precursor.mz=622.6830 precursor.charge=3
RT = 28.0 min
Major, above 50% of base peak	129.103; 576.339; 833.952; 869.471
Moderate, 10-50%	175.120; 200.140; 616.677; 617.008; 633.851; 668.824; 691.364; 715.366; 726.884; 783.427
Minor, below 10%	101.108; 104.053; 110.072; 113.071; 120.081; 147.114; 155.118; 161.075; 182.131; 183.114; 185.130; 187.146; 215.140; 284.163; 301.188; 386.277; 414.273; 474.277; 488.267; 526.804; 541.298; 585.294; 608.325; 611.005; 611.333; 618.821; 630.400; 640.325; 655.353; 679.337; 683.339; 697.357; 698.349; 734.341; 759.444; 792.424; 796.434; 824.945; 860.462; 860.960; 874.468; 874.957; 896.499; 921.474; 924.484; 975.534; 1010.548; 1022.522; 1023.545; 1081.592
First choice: KATLADDVRHEALSALR, 0.99
Molecular formula: C79H136N26O26
Calculated mass: 1865.0119 Da
Precursor error: +8.2 ppm
Bond coverage: 12 of 16
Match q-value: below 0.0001
Protein match: Glutamine--fructose-6-phosphate aminotransferase [isomerizing] (glmS, Q726F2)
Residues: 423-439
Species: Nitratidesulfovibrio vulgaris
Stretches of unproven order: A12-L16
Annotated peaks: 576.34 [y10²⁺], 833.95 [y15²⁺], 869.47 [y16²⁺], 726.88 [y13²⁺], 617.01 [parent-NH3³⁺], 783.43 [y14²⁺], 715.37 [b7], 633.85 [y11²⁺], 691.36 [y12²⁺], 616.68 [parent-H2O³⁺], 175.12 [y1], 200.14 [b2], 860.96 [y16-NH3²⁺], 824.95 [y15-H2O²⁺], 896.50 [y8], 860.46 [y16-H2O²⁺], 630.40 [y6], 183.11 [b2-NH3], 101.11 [a1], 187.15 [int TL-CO], 697.36 [b7-H2O], 182.13 [b2-H2O], 110.07 [Imm-H], 215.14 [int TL], 414.27 [b4], 759.44 [y7], 301.19 [b3], 526.80 [y9²⁺], 284.16 [b3-NH3], 386.28 [a4], 185.13 [int LA], 618.82 [b11²⁺]

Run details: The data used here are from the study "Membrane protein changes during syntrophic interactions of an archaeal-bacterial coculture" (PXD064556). Organisms in this study: Nitratidesulfovibrio vulgaris str. Hildenborough and Methanococcus maripaludis S2. Sample details: material: whole cells; medium: CCMA medium, anaerobic, 37 °C; time: stationary phase. Cleaved with trypsin. The instrument was Orbitrap Exploris 480, and the fragmentation method was HCD.